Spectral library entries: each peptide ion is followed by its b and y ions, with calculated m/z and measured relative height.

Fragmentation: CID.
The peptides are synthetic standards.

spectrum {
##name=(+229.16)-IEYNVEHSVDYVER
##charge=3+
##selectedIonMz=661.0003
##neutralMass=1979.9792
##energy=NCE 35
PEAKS
304.162:2 y2
343.254:7 b1
403.230:4 y3
472.297:19 b2
502.743:48 y8^2
557.790:80 b7^2
566.293:58 y4
567.265:26 y9^2
601.306:49 b8^2
616.799:10 y10^2
635.360:16 b3
650.840:8 b9^2
681.320:34 y5
708.354:72 b10^2
749.403:56 b4
755.352:9 y12^2
780.389:50 y6
789.885:18 b11^2
819.873:4 y13^2
839.420:9 b12^2
848.472:41 b5
867.421:100 y7
903.941:26 b13^2
977.514:95 b6
1004.480:39 y8
1114.573:1 b7
1133.522:9 y9
}

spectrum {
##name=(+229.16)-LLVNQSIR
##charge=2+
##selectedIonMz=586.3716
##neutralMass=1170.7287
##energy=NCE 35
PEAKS
175.119:10 y1
288.203:3 y2
343.254:41 b1
375.235:3 y3
456.338:50 b2
503.294:4 y4
555.407:46 b3
617.337:26 y5
669.450:27 b4
716.405:43 y6
797.508:25 b5
829.489:100 y7
884.540:45 b6
997.624:27 b7
}

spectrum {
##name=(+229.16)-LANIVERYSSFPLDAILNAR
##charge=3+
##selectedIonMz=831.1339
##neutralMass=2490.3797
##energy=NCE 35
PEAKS
246.156:1 y2
343.254:6 b1
414.291:3 b2
473.283:3 y4
491.788:2 y9^2
513.319:6 b7^2
528.334:8 b3
586.367:5 y5
594.851:2 b8^2
638.367:3 b9^2
641.418:11 b4
652.354:1 y12^2
657.404:55 y6
681.883:10 b10^2
740.487:12 b5
755.417:25 b11^2
772.431:8 y7
803.943:8 b12^2
811.936:9 y14^2
860.485:4 b13^2
869.529:13 b6
876.457:3 y15^2
885.515:4 y8
917.999:100 b14^2
925.992:4 y16^2
953.517:25 b15^2
982.568:26 y9
1010.059:10 b16^2
1039.555:7 y18^2
1066.601:8 b17^2
1075.074:20 y19^2
1123.623:10 b18^2
1129.636:4 y10
1159.141:5 b19^2
1216.668:3 y11
1303.700:3 y12
1466.764:4 y13
1509.826:3 b11
}

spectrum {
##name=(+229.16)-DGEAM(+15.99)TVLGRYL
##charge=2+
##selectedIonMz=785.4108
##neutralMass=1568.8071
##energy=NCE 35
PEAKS
295.165:7 y2
345.197:100 b1
402.219:11 b2
411.248:1 y7^2
451.266:6 y3
484.765:3 y8^2
508.288:29 y4
520.284:1 y9^2
531.261:86 b3
584.805:3 y10^2
602.298:26 b4
613.316:8 y11^2
621.372:44 y5
638.332:61 b10^2
719.864:87 b11^2
720.440:76 y6
749.334:26 b5
821.488:21 y7
850.381:14 b6
949.450:39 b7
968.523:9 y8
1039.560:34 y9
1062.534:32 b8
1119.555:6 b9
1168.603:2 y10
1225.625:77 y11
}

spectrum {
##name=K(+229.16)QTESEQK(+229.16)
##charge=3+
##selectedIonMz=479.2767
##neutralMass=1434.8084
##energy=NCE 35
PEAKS
243.666:6 b2^2
252.671:4 y2^2
294.189:6 b3^2
317.192:2 y3^2
358.711:10 b4^2
360.708:10 y4^2
376.276:96 y1
402.227:53 b5^2
425.229:16 y5^2
466.748:80 b6^2
486.324:12 b2
504.334:100 y2
530.777:43 b7^2
539.783:6 y7^2
587.371:12 b3
633.377:33 y3
716.414:18 b4
720.409:39 y4
803.446:10 b5
849.452:4 y5
932.489:4 b6
}

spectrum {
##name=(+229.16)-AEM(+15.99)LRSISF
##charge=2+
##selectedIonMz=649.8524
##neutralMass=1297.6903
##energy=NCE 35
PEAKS
253.118:22 y2
301.207:28 b1
366.202:3 y3
423.739:47 b5^2
430.250:60 b2
435.231:22 y7^2
453.234:14 y4
467.255:22 b6^2
523.797:57 b7^2
567.313:100 b8^2
577.285:71 b3
609.336:88 y5
690.369:16 b4
722.420:16 y6
846.471:3 b5
869.455:36 y7
998.498:14 y8
1046.587:5 b7
1133.619:2 b8
}

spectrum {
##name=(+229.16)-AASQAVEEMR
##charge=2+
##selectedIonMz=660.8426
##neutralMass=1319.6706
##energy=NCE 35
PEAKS
301.207:29 b1
306.159:43 y2
372.244:21 b2
431.708:7 y7^2
435.202:43 y3
459.276:43 b3
475.224:14 y8^2
564.245:21 y4
587.335:71 b4
734.350:36 y6
757.441:64 b6
862.409:29 y7
886.483:86 b7
949.441:36 y8
1015.526:100 b8
1020.478:57 y9
1146.566:50 b9
}

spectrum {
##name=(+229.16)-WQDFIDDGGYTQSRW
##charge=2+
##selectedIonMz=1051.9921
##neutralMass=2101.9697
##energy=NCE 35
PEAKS
416.250:9 b1
448.230:1 y3
449.214:1 y7^2
477.725:1 y8^2
535.239:1 y9^2
544.308:7 b2
576.289:2 y4
649.294:2 y11^2
659.335:64 b3
677.337:5 y5
722.828:2 y12^2
780.342:4 y13^2
806.403:23 b4
840.400:6 y6
844.371:3 y14^2
897.421:5 y7
919.488:36 b5
949.947:45 b14^2
954.443:100 y8
1034.514:61 b6
1069.470:57 y9
1149.541:61 b7
1184.497:22 y10
1206.563:2 b8
1263.584:4 b9
1297.581:6 y11
1426.648:5 b10
1444.649:33 y12
1527.695:2 b11
1559.676:4 y13
1655.754:1 b12
1687.735:4 y14
1742.786:1 b13
}

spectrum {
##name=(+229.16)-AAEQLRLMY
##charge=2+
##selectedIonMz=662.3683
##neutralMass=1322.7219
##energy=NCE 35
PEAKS
301.207:16 b1
313.122:5 y2
372.244:14 b2
412.228:3 y6^2
426.206:1 y3
449.769:48 b6^2
476.750:5 y7^2
501.287:40 b3
506.311:31 b7^2
571.831:100 b8^2
582.307:39 y4
629.346:49 b4
695.391:8 y5
742.430:18 b5
823.449:33 y6
898.531:2 b6
952.492:9 y7
1011.615:2 b7
1023.529:22 y8
}